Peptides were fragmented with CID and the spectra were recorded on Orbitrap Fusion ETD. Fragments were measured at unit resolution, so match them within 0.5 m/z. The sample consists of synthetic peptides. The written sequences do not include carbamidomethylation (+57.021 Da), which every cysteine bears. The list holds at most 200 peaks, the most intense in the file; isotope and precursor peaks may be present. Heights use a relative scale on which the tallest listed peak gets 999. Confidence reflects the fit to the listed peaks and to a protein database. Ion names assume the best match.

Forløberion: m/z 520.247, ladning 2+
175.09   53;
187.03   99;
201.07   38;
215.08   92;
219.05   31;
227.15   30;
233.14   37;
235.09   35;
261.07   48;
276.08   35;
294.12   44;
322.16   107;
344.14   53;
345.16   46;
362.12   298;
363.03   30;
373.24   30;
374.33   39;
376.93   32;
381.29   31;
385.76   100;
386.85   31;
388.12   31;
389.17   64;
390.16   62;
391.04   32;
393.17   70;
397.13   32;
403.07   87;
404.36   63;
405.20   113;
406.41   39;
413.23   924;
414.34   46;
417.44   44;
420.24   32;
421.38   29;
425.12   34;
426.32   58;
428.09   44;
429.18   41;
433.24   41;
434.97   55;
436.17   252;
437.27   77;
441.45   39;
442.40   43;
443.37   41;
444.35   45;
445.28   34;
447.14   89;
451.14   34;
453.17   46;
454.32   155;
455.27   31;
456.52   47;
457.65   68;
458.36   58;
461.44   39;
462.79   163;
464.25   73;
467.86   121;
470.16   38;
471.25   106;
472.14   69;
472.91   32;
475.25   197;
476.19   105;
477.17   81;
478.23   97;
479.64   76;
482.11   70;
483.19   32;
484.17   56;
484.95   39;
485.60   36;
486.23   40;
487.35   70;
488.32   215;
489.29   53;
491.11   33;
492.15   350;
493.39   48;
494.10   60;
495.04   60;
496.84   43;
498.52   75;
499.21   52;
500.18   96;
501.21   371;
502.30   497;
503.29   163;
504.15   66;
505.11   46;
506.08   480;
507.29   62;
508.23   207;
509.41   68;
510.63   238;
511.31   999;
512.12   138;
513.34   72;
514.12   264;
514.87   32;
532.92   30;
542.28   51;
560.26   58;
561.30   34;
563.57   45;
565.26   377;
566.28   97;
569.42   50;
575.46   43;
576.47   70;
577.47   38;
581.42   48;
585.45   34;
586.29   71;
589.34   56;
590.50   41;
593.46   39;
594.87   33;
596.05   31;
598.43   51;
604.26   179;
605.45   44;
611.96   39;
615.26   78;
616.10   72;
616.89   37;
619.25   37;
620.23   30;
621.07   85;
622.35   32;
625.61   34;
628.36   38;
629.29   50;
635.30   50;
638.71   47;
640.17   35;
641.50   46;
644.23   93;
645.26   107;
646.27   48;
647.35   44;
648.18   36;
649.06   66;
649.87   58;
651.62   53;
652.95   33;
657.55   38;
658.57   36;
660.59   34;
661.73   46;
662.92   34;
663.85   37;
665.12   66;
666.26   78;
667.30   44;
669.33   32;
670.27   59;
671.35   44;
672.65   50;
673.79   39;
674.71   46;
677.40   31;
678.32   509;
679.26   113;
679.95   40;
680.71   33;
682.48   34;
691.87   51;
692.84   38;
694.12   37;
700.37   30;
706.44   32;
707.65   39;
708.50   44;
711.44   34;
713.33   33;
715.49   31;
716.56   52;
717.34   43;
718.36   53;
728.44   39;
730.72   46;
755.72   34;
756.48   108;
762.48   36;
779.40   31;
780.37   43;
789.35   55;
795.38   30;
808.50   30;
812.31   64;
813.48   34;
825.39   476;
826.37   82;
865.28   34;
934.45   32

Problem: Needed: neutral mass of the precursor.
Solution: Take the m/z, subtract 1.00728, multiply what remains by 2, and you get 1038.479 Da.

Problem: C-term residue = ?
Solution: It is arginine (R).

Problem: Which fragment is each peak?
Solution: [(175.09, "y_1+"), (322.16, "y_2+"), (436.17, "y_3+"), (565.26, "y_4+"), (678.32, "y_5+"), (825.39, "y_6+"), (413.23, "y_6++"), (462.79, "y_7++"), (215.08, "b_2+"), (362.12, "b_3+"), (475.25, "b_4+"), (604.26, "b_5+"), (344.14, "b_3-H2O+"), (586.29, "b_5-H2O+"), (187.03, "a_2+"), (511.31, "precursor-H2O++"), (363.03, "b_3+ M+1"), (437.27, "y_3+ M+1"), (566.28, "y_4+ M+1"), (605.45, "b_5+ M+1"), (679.26, "y_5+ M+1"), (826.37, "y_6+ M+1")]

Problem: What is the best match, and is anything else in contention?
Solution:
#1 DVM[Oxidation]LENFR	secure

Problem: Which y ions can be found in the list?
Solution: y1, y2, y3, y4, y5, y6 and y7.